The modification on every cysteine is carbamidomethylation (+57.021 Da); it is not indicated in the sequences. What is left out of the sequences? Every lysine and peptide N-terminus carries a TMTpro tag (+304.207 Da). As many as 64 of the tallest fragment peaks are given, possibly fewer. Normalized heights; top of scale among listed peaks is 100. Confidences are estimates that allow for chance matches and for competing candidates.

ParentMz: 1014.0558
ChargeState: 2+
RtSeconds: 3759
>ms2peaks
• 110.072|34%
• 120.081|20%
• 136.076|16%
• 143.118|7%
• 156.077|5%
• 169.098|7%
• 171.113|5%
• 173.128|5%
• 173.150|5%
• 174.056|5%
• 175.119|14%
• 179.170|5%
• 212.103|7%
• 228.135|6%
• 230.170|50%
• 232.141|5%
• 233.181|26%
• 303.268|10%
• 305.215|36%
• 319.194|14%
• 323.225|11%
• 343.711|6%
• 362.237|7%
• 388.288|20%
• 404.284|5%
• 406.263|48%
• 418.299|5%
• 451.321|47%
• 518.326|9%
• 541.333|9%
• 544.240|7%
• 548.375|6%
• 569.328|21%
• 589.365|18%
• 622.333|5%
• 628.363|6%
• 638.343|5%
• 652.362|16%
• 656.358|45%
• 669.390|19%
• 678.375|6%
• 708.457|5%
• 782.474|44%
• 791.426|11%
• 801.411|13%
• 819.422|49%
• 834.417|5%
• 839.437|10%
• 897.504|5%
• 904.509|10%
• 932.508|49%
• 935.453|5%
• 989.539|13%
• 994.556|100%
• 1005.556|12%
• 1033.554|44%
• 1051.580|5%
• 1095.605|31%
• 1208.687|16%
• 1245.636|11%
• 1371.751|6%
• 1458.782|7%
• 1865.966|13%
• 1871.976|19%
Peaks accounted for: 451.321 y1; 669.390 y2; 782.474 y3; 897.504 y4; 994.556 y5; 1095.605 y6; 1208.687 y7; 1371.751 y8; 1458.782 y9; 406.263 b1; 569.328 b2; 656.358 b3; 819.422 b4; 932.508 b5; 1033.554 b6; 1245.636 b8; 652.362 y2-NH3; 638.343 b3-H2O; 801.411 b4-H2O; 541.333 a2; 628.363 a3; 791.426 a4; 904.509 a5; 1005.556 a6; 544.240 int PDLW(+31.99); 136.076 immonium Y; 305.215 whole tag
Top candidate: TYSYLTPDLW(+31.99)K, 0.90
PTMs: dioxidation on W10; Protein match: Small ribosomal subunit protein uS5 (RPS2, P15880); Residues: 247-257; Species: Homo sapiens; Measured neutral mass: 2026.097 Da; Stretches of unproven order: none

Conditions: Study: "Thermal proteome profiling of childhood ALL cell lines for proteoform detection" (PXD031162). In terms of species, the sample is from Homo sapiens. Sample details: material: cells; health: childhood B cell precursor acute lymphoblastic leukemia; extract: soluble protein after heat treatment; fraction: 55. Digestion protease: trypsin. MS instrument: Q Exactive HF | fragmentation: HCD.